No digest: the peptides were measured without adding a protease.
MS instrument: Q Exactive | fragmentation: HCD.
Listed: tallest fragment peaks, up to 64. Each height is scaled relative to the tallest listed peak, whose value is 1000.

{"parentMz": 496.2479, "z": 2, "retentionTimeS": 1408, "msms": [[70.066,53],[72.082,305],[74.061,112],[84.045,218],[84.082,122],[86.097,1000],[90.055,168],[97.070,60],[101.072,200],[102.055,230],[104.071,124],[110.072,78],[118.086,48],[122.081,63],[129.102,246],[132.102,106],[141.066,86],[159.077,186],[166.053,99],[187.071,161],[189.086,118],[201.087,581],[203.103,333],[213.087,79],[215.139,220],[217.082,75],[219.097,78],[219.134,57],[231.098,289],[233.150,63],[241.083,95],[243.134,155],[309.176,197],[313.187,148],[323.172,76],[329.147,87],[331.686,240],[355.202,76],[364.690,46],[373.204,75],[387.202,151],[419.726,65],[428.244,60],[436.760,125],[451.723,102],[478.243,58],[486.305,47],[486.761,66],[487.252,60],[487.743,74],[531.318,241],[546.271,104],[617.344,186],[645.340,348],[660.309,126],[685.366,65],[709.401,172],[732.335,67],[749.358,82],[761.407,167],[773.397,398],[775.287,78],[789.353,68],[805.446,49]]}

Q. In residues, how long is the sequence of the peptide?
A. 8 residues.

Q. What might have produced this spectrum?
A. IERM(+15.99)VQEA
Confidence: very strong, 99%

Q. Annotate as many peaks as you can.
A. imm. V at 72.082, imm. E-H2O at 84.045, imm. L/I at 86.097, y1 at 90.055, imm. Q at 101.072, imm. E at 102.055, y2-H2O at 201.087, a2 at 215.139, y2 at 219.097, b2 at 243.134, b5++ at 323.172, y3-H2O at 329.147, b6++ at 387.202, b7++ at 451.723, b4 at 546.271, a5 at 617.344, b5 at 645.340, y6-CH4SO at 685.366, b6-CH4SO at 709.401, y6-NH3 at 732.335, y6 at 749.358, b6 at 773.397